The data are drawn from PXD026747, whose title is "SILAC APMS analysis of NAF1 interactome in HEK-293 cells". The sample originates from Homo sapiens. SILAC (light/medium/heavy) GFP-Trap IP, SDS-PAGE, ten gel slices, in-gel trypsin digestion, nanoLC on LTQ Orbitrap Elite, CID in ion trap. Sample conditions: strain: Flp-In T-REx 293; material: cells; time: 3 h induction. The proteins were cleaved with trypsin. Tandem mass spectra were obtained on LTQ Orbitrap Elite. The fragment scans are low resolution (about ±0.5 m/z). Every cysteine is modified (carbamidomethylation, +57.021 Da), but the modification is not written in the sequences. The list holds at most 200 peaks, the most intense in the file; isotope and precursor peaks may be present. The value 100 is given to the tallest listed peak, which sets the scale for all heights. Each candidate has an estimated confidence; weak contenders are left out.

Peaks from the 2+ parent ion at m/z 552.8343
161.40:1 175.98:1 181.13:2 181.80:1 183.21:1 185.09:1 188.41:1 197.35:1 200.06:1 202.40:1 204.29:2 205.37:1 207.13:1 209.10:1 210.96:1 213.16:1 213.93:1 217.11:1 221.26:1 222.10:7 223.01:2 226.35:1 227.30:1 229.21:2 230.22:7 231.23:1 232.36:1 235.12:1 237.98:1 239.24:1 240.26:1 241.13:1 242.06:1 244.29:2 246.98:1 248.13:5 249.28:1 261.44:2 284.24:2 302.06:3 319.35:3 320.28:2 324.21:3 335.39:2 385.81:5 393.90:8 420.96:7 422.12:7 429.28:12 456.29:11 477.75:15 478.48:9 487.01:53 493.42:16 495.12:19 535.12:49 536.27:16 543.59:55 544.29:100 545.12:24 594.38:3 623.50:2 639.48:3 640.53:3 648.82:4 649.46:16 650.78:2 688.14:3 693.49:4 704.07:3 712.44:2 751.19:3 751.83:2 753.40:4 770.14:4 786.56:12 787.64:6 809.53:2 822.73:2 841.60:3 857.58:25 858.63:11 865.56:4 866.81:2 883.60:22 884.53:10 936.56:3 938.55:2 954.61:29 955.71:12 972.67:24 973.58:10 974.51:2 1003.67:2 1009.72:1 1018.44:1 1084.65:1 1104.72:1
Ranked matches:
- K[Label:2H(4)]DAHSNLLAK[Label:2H(4)] (almost certain, 99%)
Chemical formula: C47H73[2H]8N15O15
Theoretical neutral mass: 1103.6539 Da
Backbone bonds with an ion: 7 of 9
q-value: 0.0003
Protein match: Protein NipSnap homolog 2 (NIPSNAP2, O75323)
Position in protein: 58-67
Taxon: Homo sapiens
Observed mass: 1103.654 Da
Peak assignments:
222.10	y2
335.39	y3
649.46	y6
786.56	y7
393.90	y7(2+)
857.58	y8
429.28	y8(2+)
972.67	y9
487.01	y9(2+)
248.13	b2
319.35	b3
456.29	b4
883.60	b8
954.61	b9
230.22	b2-H2O
639.48	b6-H2O
753.40	b7-NH3
865.56	b8-H2O
936.56	b9-H2O
477.75	b9(2+) or y9-H2O(2+)
544.29	prec-H2O(2+)
787.64	y7 isotope
858.63	y8 isotope
884.53	b8 isotope
955.71	b9 isotope
973.58	y9 isotope